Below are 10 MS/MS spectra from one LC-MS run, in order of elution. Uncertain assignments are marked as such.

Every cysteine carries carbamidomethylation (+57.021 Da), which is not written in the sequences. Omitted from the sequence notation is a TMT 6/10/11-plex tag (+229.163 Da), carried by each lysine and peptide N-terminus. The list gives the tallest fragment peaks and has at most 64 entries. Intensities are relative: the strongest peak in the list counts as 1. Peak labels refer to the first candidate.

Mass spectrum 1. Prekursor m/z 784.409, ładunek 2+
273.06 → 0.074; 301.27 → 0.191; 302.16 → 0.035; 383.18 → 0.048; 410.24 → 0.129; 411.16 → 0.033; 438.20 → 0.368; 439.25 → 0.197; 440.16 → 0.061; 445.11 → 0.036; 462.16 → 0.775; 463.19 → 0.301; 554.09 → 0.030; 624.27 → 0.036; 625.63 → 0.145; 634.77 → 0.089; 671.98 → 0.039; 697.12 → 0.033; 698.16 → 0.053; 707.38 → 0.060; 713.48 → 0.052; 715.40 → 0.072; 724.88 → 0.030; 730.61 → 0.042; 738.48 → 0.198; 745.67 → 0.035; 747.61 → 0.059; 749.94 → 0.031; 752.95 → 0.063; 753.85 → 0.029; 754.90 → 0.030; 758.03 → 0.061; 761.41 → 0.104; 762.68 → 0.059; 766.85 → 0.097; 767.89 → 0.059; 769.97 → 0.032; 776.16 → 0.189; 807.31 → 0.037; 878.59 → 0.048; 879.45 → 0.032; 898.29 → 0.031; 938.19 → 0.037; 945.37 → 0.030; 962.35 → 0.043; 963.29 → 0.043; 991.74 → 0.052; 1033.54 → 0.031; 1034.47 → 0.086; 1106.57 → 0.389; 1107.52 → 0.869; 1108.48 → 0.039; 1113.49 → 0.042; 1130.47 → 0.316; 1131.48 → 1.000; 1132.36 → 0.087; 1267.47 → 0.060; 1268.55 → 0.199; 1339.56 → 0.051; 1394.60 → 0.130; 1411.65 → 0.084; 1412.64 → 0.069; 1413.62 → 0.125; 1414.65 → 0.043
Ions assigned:
m/z 462.16: y4
m/z 761.41: y7 +AID
m/z 962.35: y9 +SN
m/z 1033.54: y10 +A
m/z 1130.47: y11 +P
m/z 1267.47: y12 +H
m/z 634.77: y12^2+
m/z 301.27: b1 +A
m/z 438.20: b2 +H
m/z 807.31: b6
m/z 1106.57: b9 +AID
m/z 445.11: y4-NH3
m/z 945.37: y9-NH3
m/z 1113.49: y11-NH3
m/z 410.24: a2
m/z 776.16: p-NH3^2+
m/z 463.19: y4 13C
Putative peptide: AHPASNAIDGTER
ID confidence: 99%
Neutral mass: 1566.803 Da

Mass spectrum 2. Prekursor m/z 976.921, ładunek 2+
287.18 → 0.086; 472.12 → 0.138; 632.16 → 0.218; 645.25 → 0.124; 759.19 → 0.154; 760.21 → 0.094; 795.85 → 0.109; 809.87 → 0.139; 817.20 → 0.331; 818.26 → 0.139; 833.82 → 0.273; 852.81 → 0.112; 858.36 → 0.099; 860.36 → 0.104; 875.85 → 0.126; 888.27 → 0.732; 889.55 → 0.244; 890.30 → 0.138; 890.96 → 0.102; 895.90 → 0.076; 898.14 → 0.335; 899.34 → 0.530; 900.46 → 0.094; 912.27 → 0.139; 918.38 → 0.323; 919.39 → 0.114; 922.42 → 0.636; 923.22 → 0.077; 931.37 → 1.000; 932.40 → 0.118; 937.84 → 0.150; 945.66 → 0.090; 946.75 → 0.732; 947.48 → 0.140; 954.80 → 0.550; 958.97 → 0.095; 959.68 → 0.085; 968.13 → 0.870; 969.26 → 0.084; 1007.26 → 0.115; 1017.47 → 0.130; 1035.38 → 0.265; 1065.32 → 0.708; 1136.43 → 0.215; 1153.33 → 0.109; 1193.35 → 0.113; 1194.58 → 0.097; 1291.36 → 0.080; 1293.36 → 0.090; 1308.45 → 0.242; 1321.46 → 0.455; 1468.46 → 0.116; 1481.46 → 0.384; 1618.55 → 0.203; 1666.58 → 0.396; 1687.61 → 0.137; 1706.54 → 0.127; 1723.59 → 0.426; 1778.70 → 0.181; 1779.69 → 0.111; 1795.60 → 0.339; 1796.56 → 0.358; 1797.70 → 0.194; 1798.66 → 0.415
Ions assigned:
m/z 472.12: y3 +HCR
m/z 632.16: y4 +C
m/z 760.21: y5 +Q
m/z 817.20: y6 +G
m/z 918.38: y7 +T
m/z 1065.32: y8 +F
m/z 1308.45: y10 +NE
m/z 1468.46: y11 +C
m/z 1666.58: y13 +PT
m/z 833.82: y13^2+
m/z 287.18: b1 +G
m/z 645.25: b4 +PTC
m/z 759.19: b5 +N
m/z 888.27: b6 +E
m/z 1035.38: b7 +F
m/z 1136.43: b8 +T
m/z 1193.35: b9 +G
m/z 1321.46: b10 +Q
m/z 1481.46: b11 +C
m/z 1618.55: b12 +H
m/z 809.87: b12^2+
m/z 1778.70: b13 +C
m/z 1291.36: y10-NH3
m/z 860.36: a6
m/z 968.13: p-H2O^2+
m/z 818.26: y6 13C
m/z 919.39: y7 13C
m/z 1779.69: b13 13C
Putative peptide: GPTCNEFTGQCHCR
ID confidence: 99%
Neutral mass: 1951.827 Da

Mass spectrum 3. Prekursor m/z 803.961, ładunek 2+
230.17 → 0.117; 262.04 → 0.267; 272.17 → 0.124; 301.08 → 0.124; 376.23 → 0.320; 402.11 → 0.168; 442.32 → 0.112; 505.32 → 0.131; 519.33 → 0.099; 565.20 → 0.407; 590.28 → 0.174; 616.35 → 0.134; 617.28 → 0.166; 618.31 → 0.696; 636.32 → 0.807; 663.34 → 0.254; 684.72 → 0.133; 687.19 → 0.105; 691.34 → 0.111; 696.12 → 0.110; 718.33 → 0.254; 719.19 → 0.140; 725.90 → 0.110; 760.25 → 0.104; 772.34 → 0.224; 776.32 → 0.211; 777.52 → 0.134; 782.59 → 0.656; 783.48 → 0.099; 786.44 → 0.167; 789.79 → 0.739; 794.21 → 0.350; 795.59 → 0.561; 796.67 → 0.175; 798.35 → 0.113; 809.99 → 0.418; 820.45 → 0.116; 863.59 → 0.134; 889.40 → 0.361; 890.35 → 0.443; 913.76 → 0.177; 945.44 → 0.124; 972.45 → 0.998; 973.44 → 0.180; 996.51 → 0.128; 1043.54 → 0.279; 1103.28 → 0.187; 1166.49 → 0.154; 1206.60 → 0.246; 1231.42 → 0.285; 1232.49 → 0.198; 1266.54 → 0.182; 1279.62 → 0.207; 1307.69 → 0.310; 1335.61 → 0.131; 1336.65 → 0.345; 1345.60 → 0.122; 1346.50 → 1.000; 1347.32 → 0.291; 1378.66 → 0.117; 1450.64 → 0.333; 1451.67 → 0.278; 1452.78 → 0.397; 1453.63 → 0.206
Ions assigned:
m/z 272.17: y2 +PR
m/z 696.12: y6
m/z 442.32: b2 +VI
m/z 798.35: b5 +LEN
m/z 1206.60: b9
m/z 1335.61: b10 +E
m/z 301.08: a1
Putative peptide: VILENIASHEPR
ID confidence: 60%
Neutral mass: 1605.907 Da

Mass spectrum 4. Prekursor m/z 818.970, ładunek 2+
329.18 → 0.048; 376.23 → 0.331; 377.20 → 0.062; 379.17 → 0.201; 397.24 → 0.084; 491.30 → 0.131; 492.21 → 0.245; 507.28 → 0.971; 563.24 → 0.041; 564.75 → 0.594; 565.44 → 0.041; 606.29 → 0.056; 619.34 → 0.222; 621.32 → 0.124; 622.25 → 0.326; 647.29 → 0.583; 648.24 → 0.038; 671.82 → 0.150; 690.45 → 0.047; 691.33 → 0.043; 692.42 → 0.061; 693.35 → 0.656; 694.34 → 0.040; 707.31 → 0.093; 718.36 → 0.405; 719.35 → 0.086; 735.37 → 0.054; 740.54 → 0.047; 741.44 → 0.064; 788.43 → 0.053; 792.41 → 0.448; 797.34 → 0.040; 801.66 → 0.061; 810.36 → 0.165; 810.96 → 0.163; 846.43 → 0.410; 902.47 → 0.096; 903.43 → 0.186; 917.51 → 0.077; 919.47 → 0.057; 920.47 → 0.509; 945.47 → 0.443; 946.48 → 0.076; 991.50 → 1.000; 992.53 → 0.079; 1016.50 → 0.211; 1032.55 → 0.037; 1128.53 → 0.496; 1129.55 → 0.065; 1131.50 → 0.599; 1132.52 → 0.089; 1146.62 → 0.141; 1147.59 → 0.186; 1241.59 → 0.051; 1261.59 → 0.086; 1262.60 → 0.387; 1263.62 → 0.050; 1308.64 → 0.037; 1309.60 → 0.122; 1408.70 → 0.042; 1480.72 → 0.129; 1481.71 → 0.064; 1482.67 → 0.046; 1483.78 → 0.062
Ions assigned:
m/z 376.23: y1 +K
m/z 491.30: y2 +D
m/z 606.29: y3 +D
m/z 1308.64: y9
m/z 329.18: b1 +V
m/z 492.21: b2 +Y
m/z 563.24: b3 +A
m/z 1146.62: b8
m/z 1261.59: b9 +D
m/z 788.43: b5-NH3
m/z 1128.53: b8-H2O or y8-NH3
m/z 377.20: y1 13C
Putative peptide: VYAQNLIDDK
ID confidence: 99%
Neutral mass: 1635.925 Da

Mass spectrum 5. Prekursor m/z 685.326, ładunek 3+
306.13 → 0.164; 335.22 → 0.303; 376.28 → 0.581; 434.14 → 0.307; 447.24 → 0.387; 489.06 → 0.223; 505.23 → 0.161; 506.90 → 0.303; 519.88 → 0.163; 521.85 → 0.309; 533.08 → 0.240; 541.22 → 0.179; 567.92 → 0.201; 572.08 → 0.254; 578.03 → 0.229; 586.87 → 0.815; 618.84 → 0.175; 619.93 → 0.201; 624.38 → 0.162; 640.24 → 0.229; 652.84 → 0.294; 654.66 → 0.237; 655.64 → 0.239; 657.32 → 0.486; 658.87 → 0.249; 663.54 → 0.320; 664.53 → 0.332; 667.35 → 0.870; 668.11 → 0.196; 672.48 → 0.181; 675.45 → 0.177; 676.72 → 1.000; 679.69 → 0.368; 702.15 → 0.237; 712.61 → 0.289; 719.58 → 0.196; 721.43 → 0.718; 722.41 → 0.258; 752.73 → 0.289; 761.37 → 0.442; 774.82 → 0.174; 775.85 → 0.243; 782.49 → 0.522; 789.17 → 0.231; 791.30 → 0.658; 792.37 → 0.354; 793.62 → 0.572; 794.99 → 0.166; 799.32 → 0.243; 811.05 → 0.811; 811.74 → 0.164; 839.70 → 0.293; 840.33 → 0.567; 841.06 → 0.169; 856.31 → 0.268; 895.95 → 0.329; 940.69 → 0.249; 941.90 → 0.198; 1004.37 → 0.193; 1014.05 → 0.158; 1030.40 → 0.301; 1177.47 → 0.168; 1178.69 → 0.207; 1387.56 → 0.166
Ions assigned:
m/z 306.13: y2 +MR
m/z 434.14: y3 +Q
m/z 533.08: y4 +V
m/z 791.30: y6 +EE
m/z 618.84: y10^2+
m/z 667.35: y11^2+ +P
m/z 721.43: b4
m/z 1004.37: b7 +PAD
m/z 761.37: b11^2+
m/z 811.05: b12^2+ +V
m/z 940.69: b14^2+ +QM
m/z 679.69: p-H2O^3+
m/z 722.41: b4 13C
m/z 792.37: y6 13C
Putative peptide: TGWFPADCVEEVQMR
ID confidence: 99%
Neutral mass: 2052.956 Da

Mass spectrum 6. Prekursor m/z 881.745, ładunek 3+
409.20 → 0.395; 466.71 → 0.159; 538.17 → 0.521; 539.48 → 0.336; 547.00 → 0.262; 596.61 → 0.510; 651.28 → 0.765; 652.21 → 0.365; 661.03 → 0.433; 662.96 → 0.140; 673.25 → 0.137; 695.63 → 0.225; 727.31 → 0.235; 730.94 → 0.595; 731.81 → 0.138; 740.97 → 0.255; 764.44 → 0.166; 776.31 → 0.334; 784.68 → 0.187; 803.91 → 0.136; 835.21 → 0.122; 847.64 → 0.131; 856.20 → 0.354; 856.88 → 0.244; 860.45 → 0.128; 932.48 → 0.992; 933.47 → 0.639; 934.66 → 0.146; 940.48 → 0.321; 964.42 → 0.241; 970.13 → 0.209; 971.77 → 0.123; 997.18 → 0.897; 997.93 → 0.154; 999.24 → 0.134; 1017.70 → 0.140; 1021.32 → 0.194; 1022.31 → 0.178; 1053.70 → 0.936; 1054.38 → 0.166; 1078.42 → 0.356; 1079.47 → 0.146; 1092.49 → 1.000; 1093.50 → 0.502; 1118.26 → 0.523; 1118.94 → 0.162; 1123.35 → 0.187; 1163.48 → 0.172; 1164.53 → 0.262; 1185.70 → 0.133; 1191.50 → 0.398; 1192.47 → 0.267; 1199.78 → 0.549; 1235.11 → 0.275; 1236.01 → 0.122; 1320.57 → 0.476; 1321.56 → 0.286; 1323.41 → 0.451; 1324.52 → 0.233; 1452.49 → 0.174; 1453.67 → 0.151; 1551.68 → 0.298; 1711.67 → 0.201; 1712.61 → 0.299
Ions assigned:
m/z 409.20: y3 +YAR
m/z 538.17: y4 +E
m/z 651.28: y5 +L
m/z 764.44: y6 +L
m/z 932.48: y8 +PA
m/z 466.71: y8^2+
m/z 1092.49: y9 +C
m/z 547.00: y9^2+
m/z 1452.49: y12 +ECA
m/z 727.31: y12^2+
m/z 964.42: b6
m/z 1021.32: b7 +G
m/z 1078.42: b8 +G
m/z 1191.50: b9 +L
m/z 1320.57: b10 +E
m/z 661.03: b10^2+
m/z 740.97: b11^2+ +C
m/z 1551.68: b12 +A
m/z 776.31: b12^2+
m/z 1711.67: b13 +C
m/z 856.20: b13^2+
m/z 940.48: b15^2+ +PA
m/z 997.18: b16^2+ +L
m/z 1053.70: b17^2+ +L
m/z 1118.26: b18^2+ +E
m/z 1199.78: b19^2+ +Y
m/z 1235.11: b20^2+ +A
m/z 1163.48: y10 or a9
m/z 652.21: y5 13C
m/z 933.47: y8 13C
m/z 1079.47: b8 13C
m/z 1093.50: y9 13C
m/z 1192.47: b9 13C
m/z 1321.56: b10 13C
m/z 1453.67: y12 13C
Putative peptide: TLCECAGGLECACPALLEYAR
ID confidence: 99%
Neutral mass: 2642.213 Da

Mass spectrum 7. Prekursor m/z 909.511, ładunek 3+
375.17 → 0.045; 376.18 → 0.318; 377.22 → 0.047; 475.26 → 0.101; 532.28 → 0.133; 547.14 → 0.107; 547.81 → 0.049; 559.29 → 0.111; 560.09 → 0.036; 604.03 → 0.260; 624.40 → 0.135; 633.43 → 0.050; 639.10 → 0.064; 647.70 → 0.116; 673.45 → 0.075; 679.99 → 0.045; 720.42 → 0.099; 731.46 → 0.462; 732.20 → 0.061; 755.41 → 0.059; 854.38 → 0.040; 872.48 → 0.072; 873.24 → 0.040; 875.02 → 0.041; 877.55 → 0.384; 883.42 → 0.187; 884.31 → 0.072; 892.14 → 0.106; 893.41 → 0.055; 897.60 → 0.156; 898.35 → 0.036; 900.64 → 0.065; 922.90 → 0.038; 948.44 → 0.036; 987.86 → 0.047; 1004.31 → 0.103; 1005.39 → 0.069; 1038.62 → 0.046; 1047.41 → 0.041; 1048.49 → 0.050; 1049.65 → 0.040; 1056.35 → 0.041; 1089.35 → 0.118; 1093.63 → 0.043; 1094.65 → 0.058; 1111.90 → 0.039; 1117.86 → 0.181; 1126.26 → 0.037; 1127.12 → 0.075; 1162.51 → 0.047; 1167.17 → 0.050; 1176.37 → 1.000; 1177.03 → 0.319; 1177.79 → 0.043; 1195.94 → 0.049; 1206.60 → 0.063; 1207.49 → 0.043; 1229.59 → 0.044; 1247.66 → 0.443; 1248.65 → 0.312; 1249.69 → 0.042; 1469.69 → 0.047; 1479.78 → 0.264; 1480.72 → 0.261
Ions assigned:
m/z 376.18: y1 +K
m/z 475.26: y2 +V
m/z 532.28: y3 +G
m/z 633.43: y4 +T
m/z 720.42: y5 +S
m/z 948.44: y7 +EV
m/z 1247.66: y10 +PTT
m/z 624.40: y10^2+
m/z 559.29: b3 +EEA
m/z 755.41: b5 +PV
m/z 883.42: b6 +Q
m/z 1093.63: b8 +PI
m/z 1206.60: b9 +L
m/z 604.03: b9^2+
m/z 1479.78: b12 +SSV
m/z 1004.31: b17^2+
m/z 1176.37: b21^2+
m/z 1229.59: y10-H2O
m/z 731.46: b12-H2O^2+
m/z 1038.62: b18-H2O^2+
m/z 1167.17: b21-H2O^2+
m/z 377.22: y1 13C
m/z 884.31: b6 13C
m/z 1207.49: b9 13C
m/z 1248.65: y10 13C
m/z 1480.72: b12 13C
Putative peptide: EEAPVQPILSSVPTTEVSTGVK
ID confidence: 99%
Neutral mass: 2725.511 Da

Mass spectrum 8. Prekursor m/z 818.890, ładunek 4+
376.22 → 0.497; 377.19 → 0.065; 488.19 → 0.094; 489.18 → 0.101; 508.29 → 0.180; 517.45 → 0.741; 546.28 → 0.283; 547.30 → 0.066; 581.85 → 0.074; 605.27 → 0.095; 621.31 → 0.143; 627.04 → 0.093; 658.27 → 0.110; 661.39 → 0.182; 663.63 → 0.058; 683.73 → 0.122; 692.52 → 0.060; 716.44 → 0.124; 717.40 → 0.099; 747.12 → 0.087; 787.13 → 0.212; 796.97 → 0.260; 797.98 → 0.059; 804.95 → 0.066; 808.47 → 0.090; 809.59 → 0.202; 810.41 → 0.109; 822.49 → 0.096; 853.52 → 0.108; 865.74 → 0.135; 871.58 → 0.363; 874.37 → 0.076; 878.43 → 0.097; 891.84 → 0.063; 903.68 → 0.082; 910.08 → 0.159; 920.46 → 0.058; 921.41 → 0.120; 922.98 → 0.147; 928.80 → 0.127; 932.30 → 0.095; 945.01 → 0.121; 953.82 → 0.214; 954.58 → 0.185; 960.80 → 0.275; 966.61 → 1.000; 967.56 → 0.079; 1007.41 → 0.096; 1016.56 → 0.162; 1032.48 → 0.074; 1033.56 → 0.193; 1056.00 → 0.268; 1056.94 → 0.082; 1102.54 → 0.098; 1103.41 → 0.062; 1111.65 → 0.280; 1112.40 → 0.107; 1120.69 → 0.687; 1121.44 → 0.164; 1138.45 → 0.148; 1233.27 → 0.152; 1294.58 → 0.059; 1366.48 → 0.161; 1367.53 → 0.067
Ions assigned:
m/z 376.22: y1 +K
m/z 489.18: y2 +L
m/z 546.28: y3 +G
m/z 661.39: y4 +D
m/z 808.47: y5 +F
m/z 1033.56: y8 +PGA
m/z 517.45: y8^2+
m/z 581.85: y9^2+ +E
m/z 605.27: b3 +NM[+15.9949]N
m/z 878.43: b5 +CI
m/z 1007.41: b6 +E
m/z 1138.45: b7 +M
m/z 1366.48: b10 +GGN
m/z 853.52: b13^2+ +PLE
m/z 1056.00: b17^2+
m/z 1120.69: b18^2+ +E
m/z 1233.27: b21^2+ +PGA
m/z 1121.44: b7-NH3
m/z 1111.65: b18-H2O^2+
m/z 683.73: y11^2+ or b10^2+
m/z 945.01: b15-H2O^2+ or y16-H2O^2+
m/z 953.82: b15^2+ or y16^2+
m/z 377.19: y1 13C
m/z 547.30: y3 13C
m/z 1367.53: b10 13C
Putative peptide: NM[+15.9949]NCIEMGGNPLENSGFEPGAFDGLK
ID confidence: 98%
Neutral mass: 3271.531 Da

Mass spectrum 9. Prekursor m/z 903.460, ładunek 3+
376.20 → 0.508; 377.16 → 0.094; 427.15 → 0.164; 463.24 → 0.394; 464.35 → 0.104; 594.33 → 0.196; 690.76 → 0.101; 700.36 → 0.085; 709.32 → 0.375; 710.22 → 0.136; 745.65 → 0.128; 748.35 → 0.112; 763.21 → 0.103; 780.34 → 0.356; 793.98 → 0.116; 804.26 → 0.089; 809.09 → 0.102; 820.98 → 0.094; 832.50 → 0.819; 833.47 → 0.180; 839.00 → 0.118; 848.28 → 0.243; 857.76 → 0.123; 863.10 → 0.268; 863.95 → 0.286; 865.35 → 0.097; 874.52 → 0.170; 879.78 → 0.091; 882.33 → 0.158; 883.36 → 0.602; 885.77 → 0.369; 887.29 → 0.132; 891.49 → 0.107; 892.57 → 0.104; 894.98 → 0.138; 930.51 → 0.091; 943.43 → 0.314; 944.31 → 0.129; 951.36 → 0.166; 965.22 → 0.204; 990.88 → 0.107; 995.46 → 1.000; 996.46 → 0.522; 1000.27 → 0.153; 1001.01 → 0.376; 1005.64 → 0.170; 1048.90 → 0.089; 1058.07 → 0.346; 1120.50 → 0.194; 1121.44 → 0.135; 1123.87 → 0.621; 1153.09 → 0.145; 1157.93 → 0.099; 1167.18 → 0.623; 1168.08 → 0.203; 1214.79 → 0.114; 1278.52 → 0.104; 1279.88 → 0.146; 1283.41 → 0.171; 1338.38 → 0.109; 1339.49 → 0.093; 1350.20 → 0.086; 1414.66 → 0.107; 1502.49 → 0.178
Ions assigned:
m/z 376.20: y1 +K
m/z 463.24: y2 +S
m/z 594.33: y3 +M
m/z 709.32: y4 +D
m/z 780.34: y5 +A
m/z 943.43: y6 +Y
m/z 809.09: y13^2+
m/z 832.50: b5
m/z 1278.52: b9
m/z 883.36: b14^2+
m/z 965.22: b15^2+ +Y
m/z 1058.07: b17^2+ +AD
m/z 1123.87: b18^2+ +M
m/z 1167.18: b19^2+ +S
m/z 839.00: b13-H2O^2+
m/z 874.52: b14-H2O^2+
m/z 1048.90: b17-H2O^2+
m/z 995.46: y16^2+ or b6
m/z 464.35: y2 13C
m/z 710.22: y4 13C
m/z 833.47: b5 13C
m/z 944.31: y6 13C
Putative peptide: FQLTLYPDATEGEAYADMSK
ID confidence: 99%
Neutral mass: 2707.358 Da

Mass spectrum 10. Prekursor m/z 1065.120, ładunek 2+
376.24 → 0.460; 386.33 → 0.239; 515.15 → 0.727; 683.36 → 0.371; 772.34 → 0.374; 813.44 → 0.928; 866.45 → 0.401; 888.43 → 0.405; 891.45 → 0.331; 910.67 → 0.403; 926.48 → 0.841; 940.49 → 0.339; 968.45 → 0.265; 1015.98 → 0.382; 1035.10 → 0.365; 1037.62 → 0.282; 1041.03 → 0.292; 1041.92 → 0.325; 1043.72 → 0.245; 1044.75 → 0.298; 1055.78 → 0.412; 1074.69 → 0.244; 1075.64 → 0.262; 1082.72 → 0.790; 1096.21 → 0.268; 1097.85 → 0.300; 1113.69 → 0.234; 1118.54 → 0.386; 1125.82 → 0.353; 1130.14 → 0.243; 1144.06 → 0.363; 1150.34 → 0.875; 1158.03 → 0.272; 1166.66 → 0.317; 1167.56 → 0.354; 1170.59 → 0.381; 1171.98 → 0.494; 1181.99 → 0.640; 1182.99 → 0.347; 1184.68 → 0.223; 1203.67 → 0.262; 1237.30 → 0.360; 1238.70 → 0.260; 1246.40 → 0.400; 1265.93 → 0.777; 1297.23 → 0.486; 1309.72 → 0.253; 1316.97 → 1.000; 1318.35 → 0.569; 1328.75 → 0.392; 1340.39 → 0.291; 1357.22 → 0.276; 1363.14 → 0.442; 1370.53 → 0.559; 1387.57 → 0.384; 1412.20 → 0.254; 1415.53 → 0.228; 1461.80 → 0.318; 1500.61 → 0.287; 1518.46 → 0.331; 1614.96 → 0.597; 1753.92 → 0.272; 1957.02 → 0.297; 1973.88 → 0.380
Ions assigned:
m/z 376.24: y1 +K
m/z 891.45: y6
m/z 1075.64: y8 +LA
m/z 1203.67: y9 +Q
m/z 1316.97: y10 +I
m/z 1387.57: y11 +A
m/z 1500.61: y12 +L
m/z 1614.96: y13 +N
m/z 515.15: b3 +VAD
m/z 813.44: b6 +NLA
m/z 926.48: b7 +I
m/z 1167.56: b9 +QL
m/z 1238.70: b10 +A
m/z 1309.72: b11 +A
m/z 1753.92: b15
m/z 1037.62: b8-NH3
m/z 1055.78: p-H2O^2+
Putative peptide: VADNLAIQLAAVTEDK
ID confidence: 90%
Neutral mass: 2128.225 Da

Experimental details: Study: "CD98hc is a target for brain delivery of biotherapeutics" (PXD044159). Organism: Homo sapiens. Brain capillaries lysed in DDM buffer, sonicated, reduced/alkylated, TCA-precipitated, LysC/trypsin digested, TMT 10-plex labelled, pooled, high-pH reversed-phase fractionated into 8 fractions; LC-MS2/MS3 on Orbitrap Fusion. For digestion, trypsin was used. Mass spectrometer Orbitrap Fusion, fragmentation CID. Fragments were measured at unit resolution, so match them within 0.5 m/z.